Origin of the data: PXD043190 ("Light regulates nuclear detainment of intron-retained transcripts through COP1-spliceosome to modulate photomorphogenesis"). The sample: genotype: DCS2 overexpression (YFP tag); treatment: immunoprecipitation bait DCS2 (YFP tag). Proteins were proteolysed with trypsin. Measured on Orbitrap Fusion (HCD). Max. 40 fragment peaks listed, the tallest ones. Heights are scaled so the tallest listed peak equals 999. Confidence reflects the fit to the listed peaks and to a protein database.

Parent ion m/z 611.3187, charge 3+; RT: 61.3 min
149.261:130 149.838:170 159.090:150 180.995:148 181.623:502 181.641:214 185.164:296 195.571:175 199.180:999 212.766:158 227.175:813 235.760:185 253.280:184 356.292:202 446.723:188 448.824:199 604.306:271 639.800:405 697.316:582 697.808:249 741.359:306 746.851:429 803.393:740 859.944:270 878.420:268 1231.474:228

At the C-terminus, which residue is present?
Lysine, symbol K.

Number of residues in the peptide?
The peptide is 16 residues long.

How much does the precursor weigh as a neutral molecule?
First m/z − 1.00728, then × 3: 1830.934 Da.

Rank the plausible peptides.
#1 ILIVDWDVHHGNGTQK (firm)

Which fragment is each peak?
159.090 → imm. W
199.180 → a2
227.175 → b2
604.306 → y6
639.800 → y11(2+)
697.316 → y12(2+)
741.359 → y7
746.851 → y13(2+)
803.393 → y14(2+)
878.420 → y8

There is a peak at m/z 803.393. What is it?
m/z 803.393 = y14(2+); the last 14 residues (IVDWDVHHGNGTQK), charge 2+.